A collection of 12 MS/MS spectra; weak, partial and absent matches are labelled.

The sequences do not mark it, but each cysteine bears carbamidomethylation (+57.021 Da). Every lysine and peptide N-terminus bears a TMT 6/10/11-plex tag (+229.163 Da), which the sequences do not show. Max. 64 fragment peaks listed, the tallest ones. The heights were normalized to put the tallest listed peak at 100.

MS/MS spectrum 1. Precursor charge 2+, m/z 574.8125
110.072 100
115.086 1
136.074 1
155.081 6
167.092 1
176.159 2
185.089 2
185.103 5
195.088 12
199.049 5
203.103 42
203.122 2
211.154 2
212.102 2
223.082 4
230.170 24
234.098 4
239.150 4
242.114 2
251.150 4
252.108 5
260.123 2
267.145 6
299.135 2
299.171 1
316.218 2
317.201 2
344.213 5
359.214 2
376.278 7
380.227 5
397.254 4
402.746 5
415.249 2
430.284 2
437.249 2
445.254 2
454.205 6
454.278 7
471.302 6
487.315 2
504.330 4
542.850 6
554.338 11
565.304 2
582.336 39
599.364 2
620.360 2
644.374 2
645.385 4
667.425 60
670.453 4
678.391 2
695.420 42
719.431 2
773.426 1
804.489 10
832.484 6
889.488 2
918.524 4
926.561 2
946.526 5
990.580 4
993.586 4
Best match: no reliable match

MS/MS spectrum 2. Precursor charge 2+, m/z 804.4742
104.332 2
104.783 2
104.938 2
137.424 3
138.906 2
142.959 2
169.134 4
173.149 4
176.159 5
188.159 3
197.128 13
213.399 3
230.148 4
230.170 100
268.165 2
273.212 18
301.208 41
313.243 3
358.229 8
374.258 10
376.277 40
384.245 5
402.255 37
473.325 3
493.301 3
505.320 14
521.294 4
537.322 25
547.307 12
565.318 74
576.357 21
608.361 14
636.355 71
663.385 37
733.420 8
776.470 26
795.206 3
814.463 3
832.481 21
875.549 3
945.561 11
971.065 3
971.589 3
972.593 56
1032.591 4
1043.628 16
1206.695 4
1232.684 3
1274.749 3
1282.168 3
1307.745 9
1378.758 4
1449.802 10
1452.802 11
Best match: no reliable match

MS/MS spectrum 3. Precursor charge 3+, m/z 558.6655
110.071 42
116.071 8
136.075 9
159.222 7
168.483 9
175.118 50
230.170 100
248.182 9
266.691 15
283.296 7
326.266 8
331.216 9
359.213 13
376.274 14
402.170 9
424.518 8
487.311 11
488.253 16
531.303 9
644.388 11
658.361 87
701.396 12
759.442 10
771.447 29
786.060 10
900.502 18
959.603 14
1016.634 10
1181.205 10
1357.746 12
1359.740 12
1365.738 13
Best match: EEAVLELEKR
How sure: 0.98
Marked peaks: y1 at 175.12, intact tag at 230.17, y2++ at 266.69, y3++ at 331.22, b1 at 359.21, internal EK at 487.31, b2 at 488.25, a3 at 531.30, y3-NH3 at 644.39, b4 at 658.36, b5 at 771.45, b6 at 900.50, y6 at 1016.63

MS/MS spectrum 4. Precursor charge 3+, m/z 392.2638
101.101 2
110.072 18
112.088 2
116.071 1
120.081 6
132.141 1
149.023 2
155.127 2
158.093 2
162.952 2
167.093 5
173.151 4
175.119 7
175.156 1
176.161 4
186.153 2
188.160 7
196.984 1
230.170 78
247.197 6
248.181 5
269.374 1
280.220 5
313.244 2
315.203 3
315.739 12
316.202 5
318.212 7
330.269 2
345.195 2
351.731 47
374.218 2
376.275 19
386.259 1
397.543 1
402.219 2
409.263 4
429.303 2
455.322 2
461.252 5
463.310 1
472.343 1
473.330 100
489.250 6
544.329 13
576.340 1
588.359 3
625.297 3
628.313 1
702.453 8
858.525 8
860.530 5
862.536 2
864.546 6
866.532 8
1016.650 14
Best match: unidentified

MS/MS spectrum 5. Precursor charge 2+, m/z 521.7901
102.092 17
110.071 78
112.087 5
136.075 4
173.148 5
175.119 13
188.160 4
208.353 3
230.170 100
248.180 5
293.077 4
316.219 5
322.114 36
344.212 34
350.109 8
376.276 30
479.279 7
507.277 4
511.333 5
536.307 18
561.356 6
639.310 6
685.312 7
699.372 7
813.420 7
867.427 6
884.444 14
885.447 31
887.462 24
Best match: unidentified

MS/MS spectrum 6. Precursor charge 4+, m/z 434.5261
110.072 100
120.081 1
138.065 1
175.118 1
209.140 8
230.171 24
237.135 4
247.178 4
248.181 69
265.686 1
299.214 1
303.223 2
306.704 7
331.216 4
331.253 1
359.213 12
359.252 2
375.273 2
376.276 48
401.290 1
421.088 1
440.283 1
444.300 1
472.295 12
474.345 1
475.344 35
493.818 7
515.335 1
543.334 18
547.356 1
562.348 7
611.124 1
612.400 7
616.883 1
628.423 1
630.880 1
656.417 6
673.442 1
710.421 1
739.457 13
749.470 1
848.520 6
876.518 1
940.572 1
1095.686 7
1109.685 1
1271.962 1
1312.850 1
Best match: no confident match

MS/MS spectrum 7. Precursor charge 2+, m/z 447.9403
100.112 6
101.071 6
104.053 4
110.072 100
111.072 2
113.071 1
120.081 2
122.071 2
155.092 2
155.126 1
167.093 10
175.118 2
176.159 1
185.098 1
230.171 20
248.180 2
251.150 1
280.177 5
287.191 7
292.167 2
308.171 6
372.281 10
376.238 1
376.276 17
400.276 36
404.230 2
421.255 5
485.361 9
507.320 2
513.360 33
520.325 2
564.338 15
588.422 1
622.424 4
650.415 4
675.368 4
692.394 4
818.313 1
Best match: unidentified

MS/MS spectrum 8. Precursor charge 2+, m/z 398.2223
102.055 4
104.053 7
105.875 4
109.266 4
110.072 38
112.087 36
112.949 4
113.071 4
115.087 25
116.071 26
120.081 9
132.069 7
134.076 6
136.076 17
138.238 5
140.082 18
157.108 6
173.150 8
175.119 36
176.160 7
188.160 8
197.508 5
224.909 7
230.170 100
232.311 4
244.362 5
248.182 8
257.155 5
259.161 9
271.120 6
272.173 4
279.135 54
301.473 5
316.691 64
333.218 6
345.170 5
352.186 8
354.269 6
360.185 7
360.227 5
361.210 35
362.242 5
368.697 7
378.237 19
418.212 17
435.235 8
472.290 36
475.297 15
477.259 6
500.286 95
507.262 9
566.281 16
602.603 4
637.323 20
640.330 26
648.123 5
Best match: no peptide assigned

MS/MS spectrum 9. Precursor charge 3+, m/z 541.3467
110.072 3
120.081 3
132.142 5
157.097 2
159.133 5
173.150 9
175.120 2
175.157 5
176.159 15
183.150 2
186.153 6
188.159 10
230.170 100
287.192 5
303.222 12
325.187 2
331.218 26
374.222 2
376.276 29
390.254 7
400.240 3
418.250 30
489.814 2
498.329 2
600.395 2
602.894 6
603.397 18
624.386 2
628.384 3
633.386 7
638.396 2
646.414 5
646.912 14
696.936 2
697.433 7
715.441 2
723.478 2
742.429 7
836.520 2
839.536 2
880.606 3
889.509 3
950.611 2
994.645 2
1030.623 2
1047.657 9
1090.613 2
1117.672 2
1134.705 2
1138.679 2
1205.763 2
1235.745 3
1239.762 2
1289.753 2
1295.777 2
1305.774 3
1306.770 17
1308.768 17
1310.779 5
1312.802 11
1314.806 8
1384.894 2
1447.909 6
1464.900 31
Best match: TSPLNFKK
How sure: 0.90
Marked peaks: Imm-F at 120.08, intact tag at 230.17, a1 at 303.22, internal PLN at 325.19, b1 at 331.22, y1 at 376.28, a2 at 390.25, b2-H2O at 400.24, b2 at 418.25, a4 at 600.40, y6++ at 602.89, b4 at 628.38, y7++ at 646.41, b5 at 742.43, y3 at 880.61, y4 at 994.65

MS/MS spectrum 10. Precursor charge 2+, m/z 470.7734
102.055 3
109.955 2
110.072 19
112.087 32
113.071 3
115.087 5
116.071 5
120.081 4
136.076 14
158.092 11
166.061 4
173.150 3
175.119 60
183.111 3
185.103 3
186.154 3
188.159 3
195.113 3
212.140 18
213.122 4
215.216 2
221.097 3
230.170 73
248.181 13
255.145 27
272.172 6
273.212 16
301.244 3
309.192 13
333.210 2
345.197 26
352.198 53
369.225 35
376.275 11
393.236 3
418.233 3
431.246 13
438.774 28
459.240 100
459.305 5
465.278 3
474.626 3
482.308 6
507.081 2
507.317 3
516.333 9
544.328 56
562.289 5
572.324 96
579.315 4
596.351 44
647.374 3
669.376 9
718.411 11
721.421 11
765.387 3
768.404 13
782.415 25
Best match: DGGIPPR
How sure: 0.80
Marked peaks: Imm-R-NH3 at 112.09, y1-NH3 at 158.09, y1 at 175.12, internal PP at 195.11, intact tag at 230.17, y2-NH3 at 255.15, y2 at 272.17, b1 at 345.20, y3-NH3 at 352.20, y3 at 369.23, a3 at 431.25, b3 at 459.24, y4-NH3 at 465.28, y4 at 482.31, a4 at 544.33, b4 at 572.32, y6 at 596.35, b5 at 669.38

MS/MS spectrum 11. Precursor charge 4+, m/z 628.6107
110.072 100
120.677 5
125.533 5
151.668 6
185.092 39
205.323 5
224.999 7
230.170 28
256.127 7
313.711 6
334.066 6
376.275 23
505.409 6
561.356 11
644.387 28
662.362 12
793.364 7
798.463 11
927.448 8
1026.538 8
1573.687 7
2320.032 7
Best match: unknown

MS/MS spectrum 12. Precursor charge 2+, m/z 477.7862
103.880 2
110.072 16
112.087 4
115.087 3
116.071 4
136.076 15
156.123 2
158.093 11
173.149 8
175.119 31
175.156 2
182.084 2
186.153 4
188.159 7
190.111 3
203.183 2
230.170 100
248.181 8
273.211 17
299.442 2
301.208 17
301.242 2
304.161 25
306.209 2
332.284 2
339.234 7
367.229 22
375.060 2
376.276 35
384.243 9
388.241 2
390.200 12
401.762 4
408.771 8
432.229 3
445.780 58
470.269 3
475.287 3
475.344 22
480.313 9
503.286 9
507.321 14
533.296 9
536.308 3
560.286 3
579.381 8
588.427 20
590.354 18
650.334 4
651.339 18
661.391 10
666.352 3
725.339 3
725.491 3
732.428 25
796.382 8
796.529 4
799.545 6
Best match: unknown

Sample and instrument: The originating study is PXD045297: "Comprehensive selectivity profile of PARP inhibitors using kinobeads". The sample originates from Homo sapiens. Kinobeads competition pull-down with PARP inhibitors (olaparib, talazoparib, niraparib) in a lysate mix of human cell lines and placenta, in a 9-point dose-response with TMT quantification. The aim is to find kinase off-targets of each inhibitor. Digestion of the proteins employed trypsin.